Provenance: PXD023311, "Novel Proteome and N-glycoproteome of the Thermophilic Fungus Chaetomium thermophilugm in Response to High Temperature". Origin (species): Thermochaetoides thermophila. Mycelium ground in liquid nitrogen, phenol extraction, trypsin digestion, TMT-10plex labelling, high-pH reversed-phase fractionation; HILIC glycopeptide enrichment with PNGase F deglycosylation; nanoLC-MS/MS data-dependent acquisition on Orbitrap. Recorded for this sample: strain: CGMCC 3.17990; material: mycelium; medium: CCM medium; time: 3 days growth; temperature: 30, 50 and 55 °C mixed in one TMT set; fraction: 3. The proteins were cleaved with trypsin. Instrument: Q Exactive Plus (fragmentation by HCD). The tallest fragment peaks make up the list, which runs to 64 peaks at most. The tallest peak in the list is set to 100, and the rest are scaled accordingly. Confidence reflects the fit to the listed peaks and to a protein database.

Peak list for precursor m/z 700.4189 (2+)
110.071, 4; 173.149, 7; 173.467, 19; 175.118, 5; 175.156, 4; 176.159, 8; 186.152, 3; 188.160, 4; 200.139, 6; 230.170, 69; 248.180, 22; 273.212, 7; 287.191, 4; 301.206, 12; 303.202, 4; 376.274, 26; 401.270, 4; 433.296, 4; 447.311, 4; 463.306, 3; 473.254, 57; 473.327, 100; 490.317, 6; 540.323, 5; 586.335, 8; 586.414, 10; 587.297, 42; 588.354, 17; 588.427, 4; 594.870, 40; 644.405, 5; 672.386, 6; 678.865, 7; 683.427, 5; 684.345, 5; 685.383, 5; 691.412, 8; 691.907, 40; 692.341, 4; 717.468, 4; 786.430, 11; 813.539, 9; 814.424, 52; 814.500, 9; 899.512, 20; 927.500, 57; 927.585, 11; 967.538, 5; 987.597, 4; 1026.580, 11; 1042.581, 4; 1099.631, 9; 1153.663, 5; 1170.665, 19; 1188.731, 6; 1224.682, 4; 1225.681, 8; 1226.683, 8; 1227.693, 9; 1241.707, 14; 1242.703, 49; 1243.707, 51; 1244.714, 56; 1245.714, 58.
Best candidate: [TMT6plex]-AGDINNLPK[TMT6plex] 0.99
Modified residues: a TMT 6/10/11-plex tag on the N-terminus and a TMT 6/10/11-plex tag on K9 | Chemical formula: C56[13C]8H108N14[15N]2O18 | Bond coverage: 6 of 8 | Order not fixed by the main ion series: G2-D3
Fragment annotation:
376.274,y1+ +K[TMT6plex]
473.327,y2+ +P
586.414,y3+ +L
814.500,y5+ +NN
927.585,y6+ +I
1099.631,y8+ +GD
301.206,b1+ +[TMT6plex]-A
473.254,b3+ +GD
586.335,b4+ +I
814.424,b6+ +NN
927.500,b7+ +L
683.427,y4-NH3+
273.212,a1+
786.430,a6+
899.512,a7+
691.412,precursor-H2O++
691.907,precursor-NH3++
230.170,intact tag